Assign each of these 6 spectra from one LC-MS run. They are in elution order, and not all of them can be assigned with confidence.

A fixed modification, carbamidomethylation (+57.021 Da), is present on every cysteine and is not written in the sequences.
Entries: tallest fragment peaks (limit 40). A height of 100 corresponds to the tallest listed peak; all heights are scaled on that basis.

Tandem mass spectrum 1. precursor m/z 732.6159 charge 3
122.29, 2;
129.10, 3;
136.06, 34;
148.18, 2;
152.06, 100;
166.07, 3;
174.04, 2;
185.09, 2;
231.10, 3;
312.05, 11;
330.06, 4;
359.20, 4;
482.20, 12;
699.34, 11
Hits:
1) TEM[Oxidation]DKS[Phospho]PFNSPS[Phospho]PQDSPR: 0.30
2) TEM[Oxidation]DKSPFNS[Phospho]PS[Phospho]PQDSPR: 0.25
Annotation for the leading candidate: 359.20: y3, 699.34: y6, 482.20: y8(2+), 231.10: b2

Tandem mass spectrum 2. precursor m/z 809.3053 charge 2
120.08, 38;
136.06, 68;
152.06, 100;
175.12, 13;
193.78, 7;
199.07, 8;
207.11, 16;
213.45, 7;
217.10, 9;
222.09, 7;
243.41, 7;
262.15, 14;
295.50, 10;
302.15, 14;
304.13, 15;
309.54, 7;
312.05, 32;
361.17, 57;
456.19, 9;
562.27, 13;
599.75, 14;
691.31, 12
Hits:
1) FSSYS[Phospho]QM[Oxidation]ENWSR: 0.55
2) FS[Phospho]SYSQM[Oxidation]ENWSR: 0.20
3) FSS[Phospho]YSQM[Oxidation]ENWSR: 0.10
Annotation for the leading candidate: 175.12: y1, 262.15: y2, 562.27: y4, 691.31: y5, 599.75: y9-H3PO4(2+), 217.10: b2-H2O, 304.13: b3-H2O, 207.11: a2, 120.08: imm(F)

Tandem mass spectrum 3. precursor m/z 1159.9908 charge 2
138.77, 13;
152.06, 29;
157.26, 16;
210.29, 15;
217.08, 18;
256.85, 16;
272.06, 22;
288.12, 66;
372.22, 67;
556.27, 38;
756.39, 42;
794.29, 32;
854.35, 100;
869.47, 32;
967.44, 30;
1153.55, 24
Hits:
1) ECSEAMEVETSVISIDS[Phospho]PQK: 0.90
Annotation: 372.22: y3, 854.35: y7, 967.44: y8, 1153.55: y10, 556.27: y5-H3PO4, 756.39: y7-H3PO4, 869.47: y8-H3PO4, 272.06: b2-H2O, 288.12: internal-SEA

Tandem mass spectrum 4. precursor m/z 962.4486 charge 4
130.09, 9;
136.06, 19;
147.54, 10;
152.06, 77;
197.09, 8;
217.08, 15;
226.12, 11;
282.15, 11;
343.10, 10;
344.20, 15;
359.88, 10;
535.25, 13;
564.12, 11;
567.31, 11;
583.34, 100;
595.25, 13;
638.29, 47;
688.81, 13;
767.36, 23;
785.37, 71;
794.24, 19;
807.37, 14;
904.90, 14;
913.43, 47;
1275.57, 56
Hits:
1) TDTPPSSVPTSVISTPSTEEIQSETPGDAQGS[Phospho]PPELK: 0.60
Annotation: 583.34: y5, 807.37: y7, 1275.57: y12, 638.29: y12(2+), 688.81: y13(2+), 217.08: b2, 785.37: b8, 130.09: y1-NH3, 767.36: b8-H2O, 282.15: internal-PPS

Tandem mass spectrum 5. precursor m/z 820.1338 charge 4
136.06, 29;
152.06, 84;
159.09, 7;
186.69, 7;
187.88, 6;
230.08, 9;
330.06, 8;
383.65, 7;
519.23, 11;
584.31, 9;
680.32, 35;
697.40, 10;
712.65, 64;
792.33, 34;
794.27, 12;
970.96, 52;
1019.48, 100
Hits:
1) MPLLELGGETTPPLSTERS[Phospho]PEAVGSECPSR: 0.40
2) MPLLELGGETTPPLS[Phospho]TERSPEAVGSECPSR: 0.10
3) MPLLELGGETTPPLST[Phospho]ERSPEAVGSECPSR: 0.05
Annotation for the leading candidate: 519.23: y4, 792.33: y7, 712.65: y19(3+), 584.31: b5, 697.40: b6, 970.96: y18-H3PO4(2+)

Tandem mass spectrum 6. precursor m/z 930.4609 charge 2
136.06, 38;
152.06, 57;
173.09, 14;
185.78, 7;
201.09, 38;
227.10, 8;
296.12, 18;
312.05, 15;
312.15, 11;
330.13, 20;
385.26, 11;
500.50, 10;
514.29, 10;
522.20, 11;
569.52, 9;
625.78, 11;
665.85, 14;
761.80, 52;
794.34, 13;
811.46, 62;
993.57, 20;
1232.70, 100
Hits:
1) AEELSPAALS[Phospho]PSLEPIR: 0.90
Annotation: 385.26: y3, 514.29: y4, 811.46: y7, 665.85: y12(2+), 201.09: b2, 330.13: b3, 993.57: y9-H3PO4, 1232.70: y12-H3PO4, 173.09: a2, 227.10: internal-EP

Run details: Sample organism: Homo sapiens. Urea lysis, trypsin digestion, Oasis HLB desalting, TiO2 phosphopeptide enrichment; LC-MS/MS on Dionex UltiMate 3000 with Q Exactive Plus, 60 min gradient, data-dependent HCD acquisition. Conditions of this sample: material: cancer cell line. Proteins were digested with trypsin. MS used: Q Exactive Plus.